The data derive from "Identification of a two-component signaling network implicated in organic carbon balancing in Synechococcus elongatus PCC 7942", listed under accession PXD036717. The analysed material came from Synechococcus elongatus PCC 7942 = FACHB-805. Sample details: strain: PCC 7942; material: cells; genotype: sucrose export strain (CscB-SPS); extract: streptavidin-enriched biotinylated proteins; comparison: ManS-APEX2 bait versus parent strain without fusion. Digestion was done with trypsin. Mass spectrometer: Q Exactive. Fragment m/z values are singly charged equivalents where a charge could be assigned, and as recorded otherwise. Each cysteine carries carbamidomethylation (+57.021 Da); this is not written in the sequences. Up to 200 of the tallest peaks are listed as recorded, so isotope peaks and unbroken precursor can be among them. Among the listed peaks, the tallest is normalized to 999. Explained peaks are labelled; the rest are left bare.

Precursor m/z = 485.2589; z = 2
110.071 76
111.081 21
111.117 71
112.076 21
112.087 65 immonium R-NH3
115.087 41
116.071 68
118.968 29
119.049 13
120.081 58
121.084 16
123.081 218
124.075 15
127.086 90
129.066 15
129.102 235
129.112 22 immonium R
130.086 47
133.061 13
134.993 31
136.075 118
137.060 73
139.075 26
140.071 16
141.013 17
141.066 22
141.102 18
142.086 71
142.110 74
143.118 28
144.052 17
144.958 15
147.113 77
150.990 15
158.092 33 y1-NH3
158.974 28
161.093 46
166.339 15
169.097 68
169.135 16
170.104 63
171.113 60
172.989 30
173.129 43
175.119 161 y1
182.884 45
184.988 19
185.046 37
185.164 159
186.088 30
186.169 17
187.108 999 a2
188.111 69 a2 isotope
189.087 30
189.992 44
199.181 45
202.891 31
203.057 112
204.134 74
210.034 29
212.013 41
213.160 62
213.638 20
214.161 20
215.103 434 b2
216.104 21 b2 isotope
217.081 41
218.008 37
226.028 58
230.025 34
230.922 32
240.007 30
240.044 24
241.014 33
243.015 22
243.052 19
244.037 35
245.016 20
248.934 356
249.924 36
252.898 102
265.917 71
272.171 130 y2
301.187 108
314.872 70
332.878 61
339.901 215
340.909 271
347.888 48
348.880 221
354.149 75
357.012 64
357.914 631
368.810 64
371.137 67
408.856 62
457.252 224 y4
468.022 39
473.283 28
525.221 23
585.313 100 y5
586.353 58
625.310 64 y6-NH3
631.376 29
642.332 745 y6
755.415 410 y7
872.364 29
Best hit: DVLGQANPR - 99%
Elemental formula: C40H68N14O14 | Protein's organism: Synechococcus elongatus | Neutral mass: 968.503 Da | Stretches of unproven order: D1-V2, A6-N7